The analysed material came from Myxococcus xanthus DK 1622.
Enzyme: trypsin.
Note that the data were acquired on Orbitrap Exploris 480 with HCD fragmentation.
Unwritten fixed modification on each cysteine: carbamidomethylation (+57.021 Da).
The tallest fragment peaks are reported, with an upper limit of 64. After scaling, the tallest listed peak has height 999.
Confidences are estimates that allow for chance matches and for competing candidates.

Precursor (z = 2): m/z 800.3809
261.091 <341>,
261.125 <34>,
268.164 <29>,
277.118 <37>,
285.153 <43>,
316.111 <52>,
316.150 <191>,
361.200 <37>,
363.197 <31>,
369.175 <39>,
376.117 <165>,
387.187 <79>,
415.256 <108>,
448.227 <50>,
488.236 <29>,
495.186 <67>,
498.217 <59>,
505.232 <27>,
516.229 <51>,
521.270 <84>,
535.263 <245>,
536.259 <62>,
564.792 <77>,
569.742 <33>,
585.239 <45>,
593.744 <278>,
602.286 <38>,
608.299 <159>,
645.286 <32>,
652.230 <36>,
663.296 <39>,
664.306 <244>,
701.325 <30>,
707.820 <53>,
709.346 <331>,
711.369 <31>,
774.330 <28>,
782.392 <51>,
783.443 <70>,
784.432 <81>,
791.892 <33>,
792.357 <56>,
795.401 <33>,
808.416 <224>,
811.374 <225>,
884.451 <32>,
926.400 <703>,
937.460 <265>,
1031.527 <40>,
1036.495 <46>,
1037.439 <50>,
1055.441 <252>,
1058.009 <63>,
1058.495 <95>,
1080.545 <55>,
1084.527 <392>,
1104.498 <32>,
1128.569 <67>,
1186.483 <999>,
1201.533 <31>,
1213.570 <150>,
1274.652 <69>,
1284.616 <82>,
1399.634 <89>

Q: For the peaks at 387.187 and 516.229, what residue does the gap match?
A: They sit 129.042 apart, and that matches glutamate (E) (residue mass 129.043).

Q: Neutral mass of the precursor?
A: The expression (m/z − 1.00728) × 2 evaluates to 1598.747 Da.

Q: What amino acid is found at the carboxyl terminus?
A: Arginine, written R.

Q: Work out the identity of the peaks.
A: 363.20 -> y3 +TSR; 521.27 -> y5 +GT; 608.30 -> y6 +S; 709.35 -> y7 +T; 808.42 -> y8 +V; 937.46 -> y9 +E; 1084.53 -> y10 +F; 1213.57 -> y11 +E; 1284.62 -> y12 +A; 1399.63 -> y13 +D; 316.15 -> b3 +SLD; 387.19 -> b4 +A; 516.23 -> b5 +E; 663.30 -> b6 +F; 369.18 -> b4-H2O; 498.22 -> b5-H2O; 645.29 -> b6-H2O; 774.33 -> b7-H2O; 488.24 -> a5; 316.11 -> DAE internal; 505.23 -> EFEV internal

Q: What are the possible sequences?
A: SLDAEFEVTSGTTSR
Probability correct: 99%
Runners-up: none in contention

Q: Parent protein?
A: Uncharacterized protein (MXAN_5798, Q1D088), residues 312 to 326.

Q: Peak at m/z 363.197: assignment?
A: Ion: y3. m/z: 363.197. Corresponds to the last 3 residues (TSR), charge 1+.

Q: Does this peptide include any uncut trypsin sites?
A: Count: 0.

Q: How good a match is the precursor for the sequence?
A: Theoretical m/z = 800.3785, thus error = +3.0 ppm.